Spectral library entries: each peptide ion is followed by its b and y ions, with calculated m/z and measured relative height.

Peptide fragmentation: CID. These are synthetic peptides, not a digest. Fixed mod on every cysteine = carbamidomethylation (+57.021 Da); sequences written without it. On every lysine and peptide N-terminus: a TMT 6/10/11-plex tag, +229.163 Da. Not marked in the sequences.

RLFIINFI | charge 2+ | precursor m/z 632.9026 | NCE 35
<pre>
mass=1133.703, height=30 b(7)
mass=986.635, height=150 b(6)
mass=872.592, height=120 b(5)
mass=759.508, height=80 b(4)
mass=646.424, height=10 b(3)
mass=619.381, height=50 y(5)
mass=567.355, height=1000 b(7)++
mass=506.297, height=10 y(4)
mass=499.355, height=50 b(2)
mass=493.821, height=650 b(6)++
mass=436.800, height=90 b(5)++
mass=393.213, height=10 y(3)
mass=386.271, height=30 b(1)
mass=380.258, height=20 b(4)++
mass=279.170, height=60 y(2)
</pre>

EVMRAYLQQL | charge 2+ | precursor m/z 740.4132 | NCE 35
<pre>
mass=1220.666, height=140 b(8)
mass=1121.614, height=130 y(9)
mass=1092.607, height=100 b(7)
mass=1022.545, height=80 y(8)
mass=979.523, height=60 b(6)
mass=891.505, height=40 y(7)
mass=816.460, height=30 b(5)
mass=745.423, height=20 b(4)
mass=674.866, height=1000 b(9)++
mass=610.837, height=400 b(8)++
mass=589.322, height=40 b(3)
mass=561.310, height=40 y(9)++
mass=546.807, height=60 b(7)++
mass=490.265, height=40 b(6)++
mass=458.281, height=50 b(2)
mass=408.734, height=20 b(5)++
mass=359.213, height=90 b(1)
mass=260.160, height=10 y(2)
</pre>

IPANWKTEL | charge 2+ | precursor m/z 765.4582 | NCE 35
<pre>
mass=1187.662, height=1000 y(8)
mass=1090.609, height=20 y(7)
mass=1019.572, height=30 y(6)
mass=905.529, height=40 y(5)
mass=811.466, height=20 b(5)
mass=719.450, height=50 y(4)
mass=699.911, height=260 b(8)++
mass=635.390, height=50 b(7)++
mass=625.387, height=20 b(4)
mass=594.335, height=90 y(8)++
mass=584.866, height=80 b(6)++
mass=511.344, height=20 b(3)
mass=343.254, height=330 b(1)
</pre>

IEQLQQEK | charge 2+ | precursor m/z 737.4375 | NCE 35
<pre>
mass=1131.621, height=1000 y(7)
mass=1098.599, height=628 b(7)
mass=1002.578, height=714 y(6)
mass=969.557, height=400 b(6)
mass=874.520, height=657 y(5)
mass=841.498, height=657 b(5)
mass=761.435, height=571 y(4)
mass=713.440, height=628 b(4)
mass=633.377, height=571 y(3)
mass=600.355, height=886 b(3)
mass=505.318, height=428 y(2)
mass=472.297, height=771 b(2)
mass=376.276, height=743 y(1)
mass=343.254, height=486 b(1)
</pre>

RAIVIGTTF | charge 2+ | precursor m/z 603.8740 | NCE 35
<pre>
mass=1041.662, height=70 b(8)
mass=940.614, height=280 b(7)
mass=839.566, height=220 b(6)
mass=821.477, height=10 y(8)
mass=782.545, height=390 b(5)
mass=669.461, height=340 b(4)
mass=637.356, height=20 y(6)
mass=570.393, height=150 b(3)
mass=538.287, height=60 y(5)
mass=521.335, height=1000 b(8)++
mass=470.811, height=510 b(7)++
mass=457.308, height=270 b(2)
mass=425.203, height=10 y(4)
mass=420.287, height=210 b(6)++
mass=391.776, height=270 b(5)++
mass=386.271, height=50 b(1)
mass=368.182, height=20 y(3)
mass=335.234, height=130 b(4)++
mass=267.134, height=230 y(2)
</pre>

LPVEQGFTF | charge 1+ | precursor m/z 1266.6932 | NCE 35
<pre>
mass=1101.614, height=830 b(8)
mass=1000.567, height=1000 b(7)
mass=924.446, height=870 y(8)
mass=853.498, height=450 b(6)
mass=796.477, height=510 b(5)
mass=728.325, height=30 y(6)
mass=668.418, height=550 b(4)
mass=599.282, height=50 y(5)
mass=539.375, height=210 b(3)
mass=440.307, height=40 b(2)
</pre>